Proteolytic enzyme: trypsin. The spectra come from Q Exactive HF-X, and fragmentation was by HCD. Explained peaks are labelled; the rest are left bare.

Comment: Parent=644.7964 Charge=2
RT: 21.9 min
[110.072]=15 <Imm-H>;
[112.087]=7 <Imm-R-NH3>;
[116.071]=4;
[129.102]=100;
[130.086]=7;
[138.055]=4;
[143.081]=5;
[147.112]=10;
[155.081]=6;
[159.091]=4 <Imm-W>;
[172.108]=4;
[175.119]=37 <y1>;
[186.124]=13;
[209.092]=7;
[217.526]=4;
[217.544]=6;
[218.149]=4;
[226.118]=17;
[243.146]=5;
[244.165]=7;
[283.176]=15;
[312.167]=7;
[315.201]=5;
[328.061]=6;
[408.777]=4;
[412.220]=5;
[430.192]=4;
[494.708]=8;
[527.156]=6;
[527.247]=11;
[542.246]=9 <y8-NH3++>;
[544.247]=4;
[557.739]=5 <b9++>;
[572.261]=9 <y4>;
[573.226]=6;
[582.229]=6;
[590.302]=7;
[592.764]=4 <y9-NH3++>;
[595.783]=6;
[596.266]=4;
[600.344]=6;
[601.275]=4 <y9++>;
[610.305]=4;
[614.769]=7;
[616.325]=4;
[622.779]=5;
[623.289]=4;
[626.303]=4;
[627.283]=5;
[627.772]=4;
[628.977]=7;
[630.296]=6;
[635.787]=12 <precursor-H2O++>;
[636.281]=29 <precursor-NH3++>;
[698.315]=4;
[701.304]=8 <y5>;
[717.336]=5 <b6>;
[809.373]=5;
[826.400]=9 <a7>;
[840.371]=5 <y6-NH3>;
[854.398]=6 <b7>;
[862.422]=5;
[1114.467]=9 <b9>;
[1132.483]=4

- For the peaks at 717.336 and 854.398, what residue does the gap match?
  The observed gap, 137.062, agrees with the residue mass of histidine (H), 137.059.

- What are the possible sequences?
  STGWREHMER (very high, 98%)